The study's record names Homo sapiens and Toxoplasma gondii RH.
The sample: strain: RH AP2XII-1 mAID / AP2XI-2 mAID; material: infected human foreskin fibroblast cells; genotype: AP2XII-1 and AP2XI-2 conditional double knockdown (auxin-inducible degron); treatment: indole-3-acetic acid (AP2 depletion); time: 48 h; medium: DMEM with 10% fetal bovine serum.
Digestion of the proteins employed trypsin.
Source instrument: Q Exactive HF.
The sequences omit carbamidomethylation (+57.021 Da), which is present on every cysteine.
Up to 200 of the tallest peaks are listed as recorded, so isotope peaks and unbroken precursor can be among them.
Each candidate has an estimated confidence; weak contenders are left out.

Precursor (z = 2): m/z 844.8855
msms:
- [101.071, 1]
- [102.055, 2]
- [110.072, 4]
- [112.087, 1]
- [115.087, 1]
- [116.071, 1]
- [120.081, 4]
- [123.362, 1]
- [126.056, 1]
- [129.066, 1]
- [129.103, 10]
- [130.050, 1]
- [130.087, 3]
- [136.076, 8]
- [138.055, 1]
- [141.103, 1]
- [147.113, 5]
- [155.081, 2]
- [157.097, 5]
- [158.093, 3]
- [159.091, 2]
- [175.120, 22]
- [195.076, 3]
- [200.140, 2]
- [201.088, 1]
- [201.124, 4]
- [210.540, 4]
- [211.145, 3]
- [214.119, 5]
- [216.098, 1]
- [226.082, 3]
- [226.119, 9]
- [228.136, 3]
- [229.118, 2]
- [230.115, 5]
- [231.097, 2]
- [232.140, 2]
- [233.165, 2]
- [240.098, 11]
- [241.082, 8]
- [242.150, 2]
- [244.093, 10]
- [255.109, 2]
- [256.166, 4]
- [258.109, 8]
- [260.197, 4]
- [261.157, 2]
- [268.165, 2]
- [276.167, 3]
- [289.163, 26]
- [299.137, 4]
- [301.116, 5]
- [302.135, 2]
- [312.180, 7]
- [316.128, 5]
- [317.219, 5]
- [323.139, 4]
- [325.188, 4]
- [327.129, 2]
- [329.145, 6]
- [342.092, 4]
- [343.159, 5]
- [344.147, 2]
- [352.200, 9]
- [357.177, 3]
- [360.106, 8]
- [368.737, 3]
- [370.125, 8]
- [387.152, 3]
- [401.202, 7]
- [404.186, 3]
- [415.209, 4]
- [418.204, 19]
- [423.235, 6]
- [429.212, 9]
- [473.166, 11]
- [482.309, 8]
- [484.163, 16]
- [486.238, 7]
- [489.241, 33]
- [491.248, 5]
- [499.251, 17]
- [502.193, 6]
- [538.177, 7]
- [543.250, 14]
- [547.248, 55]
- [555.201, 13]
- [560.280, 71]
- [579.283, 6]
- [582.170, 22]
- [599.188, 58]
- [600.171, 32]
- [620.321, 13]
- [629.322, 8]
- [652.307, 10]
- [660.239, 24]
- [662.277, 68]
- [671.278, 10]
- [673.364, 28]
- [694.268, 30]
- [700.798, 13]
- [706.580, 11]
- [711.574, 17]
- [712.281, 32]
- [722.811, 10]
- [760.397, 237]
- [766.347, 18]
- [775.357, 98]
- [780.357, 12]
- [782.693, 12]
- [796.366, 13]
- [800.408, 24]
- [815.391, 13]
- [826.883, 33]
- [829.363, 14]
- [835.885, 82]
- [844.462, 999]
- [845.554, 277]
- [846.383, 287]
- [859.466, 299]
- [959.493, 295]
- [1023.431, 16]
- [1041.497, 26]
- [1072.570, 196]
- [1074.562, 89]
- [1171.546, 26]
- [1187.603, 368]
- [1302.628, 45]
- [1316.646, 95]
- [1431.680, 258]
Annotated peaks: 175.12 is y1 +R | 289.16 is y2 +N | 418.20 is y3 +E | 547.25 is y4 +E | 662.28 is y5 +D | 775.36 is y6 +L | 959.49 is y8 +LA | 1072.57 is y9 +L | 1187.60 is y10 +D | 1302.63 is y11 +D | 1431.68 is y12 +E | 258.11 is b2 +QE | 387.15 is b3 +E | 158.09 is y1-NH3 | 829.36 is y7-NH3 | 240.10 is b2-H2O | 241.08 is b2-NH3 | 370.13 is b3-NH3 | 484.16 is b4-H2O | 599.19 is b5-H2O | 600.17 is b5-NH3 | 712.28 is b6-H2O | 101.07 is a1 | 230.12 is a2 | 835.89 is parent-H2O 2+ | 201.12 is int. DL-CO | 216.10 is int. EN-CO | 226.08 is int. EN-H2O | 229.12 is int. DL | 244.09 is int. EN | 342.09 is int. EDD-H2O | 344.15 is int. DDL | 360.11 is int. EDD | 102.06 is E immonium | 112.09 is R-NH3 immonium
Suggested sequence: QEEDDLLALDEENR [99%]
Mods: none | Chemical formula: C68H109N19O31 | Calculated monoisotopic mass: 1687.7537 Da | Mass error: +1.6 ppm | Explained intensity: 37% | Backbone bonds with an ion: 11 of 13 | Neutral mass: 1687.756 Da
Likely co-fragmented peptide: GVVNENDVVSIAAEGGR/2 at m/z 843.43, with 157.10 is b2 | 232.14 is y2 | 256.17 is b3 | 489.24 is y5 | 499.25 is b5 | 560.28 is y6 | 673.36 is y7 | 760.40 is y8 | 859.47 is y9 | 1316.65 is y13